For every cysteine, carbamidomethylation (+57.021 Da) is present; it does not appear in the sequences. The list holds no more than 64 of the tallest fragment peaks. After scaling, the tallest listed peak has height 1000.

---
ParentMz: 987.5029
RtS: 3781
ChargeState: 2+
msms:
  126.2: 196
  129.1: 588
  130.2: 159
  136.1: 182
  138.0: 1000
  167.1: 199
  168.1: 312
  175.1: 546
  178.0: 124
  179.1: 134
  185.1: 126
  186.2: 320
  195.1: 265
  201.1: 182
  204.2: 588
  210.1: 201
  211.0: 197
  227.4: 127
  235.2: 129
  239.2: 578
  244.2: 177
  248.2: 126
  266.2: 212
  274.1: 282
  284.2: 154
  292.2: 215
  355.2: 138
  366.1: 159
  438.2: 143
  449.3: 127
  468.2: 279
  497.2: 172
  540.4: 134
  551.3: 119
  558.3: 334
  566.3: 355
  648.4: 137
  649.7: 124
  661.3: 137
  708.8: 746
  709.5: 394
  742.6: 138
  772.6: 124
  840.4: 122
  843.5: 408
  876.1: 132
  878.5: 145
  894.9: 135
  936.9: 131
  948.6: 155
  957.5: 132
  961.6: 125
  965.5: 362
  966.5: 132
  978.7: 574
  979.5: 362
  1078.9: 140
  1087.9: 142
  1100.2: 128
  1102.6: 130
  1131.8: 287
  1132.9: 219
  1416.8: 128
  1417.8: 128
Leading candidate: THGFDGLDLAWLYPGRR (confidence 90%)
PTMs: none
Elemental formula: C91H132N26O24
Theoretical neutral mass: 1972.9908 Da
Error: +0.2 ppm
Explained intensity: 33%
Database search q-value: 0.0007
Measured neutral mass: 1972.991 Da
Peak assignments: 136.1 Y immonium, 175.1 y1+, 239.2 b2+, 540.4 b5-H2O+, 558.3 b5+, 566.3 y9++, 648.4 y5+, 708.8 y12++, 843.5 b8+, 978.7 precursor-H2O++, 979.5 precursor-NH3++, 1131.8 y9+, 1132.9 y9+ 13C, 1416.8 y12+, 1417.8 y12+ 13C

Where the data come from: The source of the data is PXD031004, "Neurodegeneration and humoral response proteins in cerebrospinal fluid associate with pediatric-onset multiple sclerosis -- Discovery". Derived from Homo sapiens. Conditions of this sample: material: cerebrospinal fluid; time: first demyelinating attack. Protease: trypsin. Instrument for these spectra: Orbitrap Fusion. Low-resolution MS/MS; allow 0.5 m/z on fragment masses.